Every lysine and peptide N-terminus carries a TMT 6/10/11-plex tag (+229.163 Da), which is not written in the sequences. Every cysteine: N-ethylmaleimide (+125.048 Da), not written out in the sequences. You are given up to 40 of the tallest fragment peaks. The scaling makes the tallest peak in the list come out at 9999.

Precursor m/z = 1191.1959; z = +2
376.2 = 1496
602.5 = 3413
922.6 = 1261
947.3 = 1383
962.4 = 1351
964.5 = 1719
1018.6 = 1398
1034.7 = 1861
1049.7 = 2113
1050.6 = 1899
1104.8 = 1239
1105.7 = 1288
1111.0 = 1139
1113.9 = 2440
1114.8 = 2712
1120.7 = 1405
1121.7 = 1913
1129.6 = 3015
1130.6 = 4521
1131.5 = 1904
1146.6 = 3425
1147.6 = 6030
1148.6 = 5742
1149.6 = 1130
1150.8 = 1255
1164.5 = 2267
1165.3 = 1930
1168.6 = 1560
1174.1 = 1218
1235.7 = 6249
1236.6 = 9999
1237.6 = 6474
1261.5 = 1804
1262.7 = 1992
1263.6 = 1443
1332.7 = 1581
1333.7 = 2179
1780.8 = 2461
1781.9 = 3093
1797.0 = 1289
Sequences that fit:
* KAYVEAN[Deamidated]QMLGDLIK, probability 98%
Formula: C99[13C]12H184N21[15N]3O30S
Precursor error: +5.4 ppm
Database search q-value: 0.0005
Measured neutral mass: 2380.377 Da
Fragment annotation:
376.2 = 1496 "y1"
602.5 = 3413 "y3"
922.6 = 1261 "?"
947.3 = 1383 "b13++"
962.4 = 1351 "?"
964.5 = 1719 "?"
1018.6 = 1398 "y7"
1034.7 = 1861 "?"
1049.7 = 2113 "b5"
1050.6 = 1899 "?"
1104.8 = 1239 "?"
1105.7 = 1288 "?"
1111.0 = 1139 "?"
1113.9 = 2440 "?"
1114.8 = 2712 "?"
1120.7 = 1405 "b6"
1121.7 = 1913 "?"
1129.6 = 3015 "?"
1130.6 = 4521 "?"
1131.5 = 1904 "?"
1146.6 = 3425 "y8"
1147.6 = 6030 "?"
1148.6 = 5742 "?"
1149.6 = 1130 "?"
1150.8 = 1255 "?"
1164.5 = 2267 "?"
1165.3 = 1930 "?"
1168.6 = 1560 "?"
1174.1 = 1218 "?"
1235.7 = 6249 "b7"
1236.6 = 9999 "?"
1237.6 = 6474 "?"
1261.5 = 1804 "?"
1262.7 = 1992 "?"
1263.6 = 1443 "?"
1332.7 = 1581 "y10"
1333.7 = 2179 "?"
1780.8 = 2461 "?"
1781.9 = 3093 "?"
1797.0 = 1289 "?"

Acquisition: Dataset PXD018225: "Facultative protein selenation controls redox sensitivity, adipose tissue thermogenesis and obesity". Sample species: Mus musculus. The protein sample was treated with trypsin for digestion. Acquisition details: instrument LTQ Orbitrap Velos, fragmentation CID. Fragment m/z values are accurate only to about 0.5.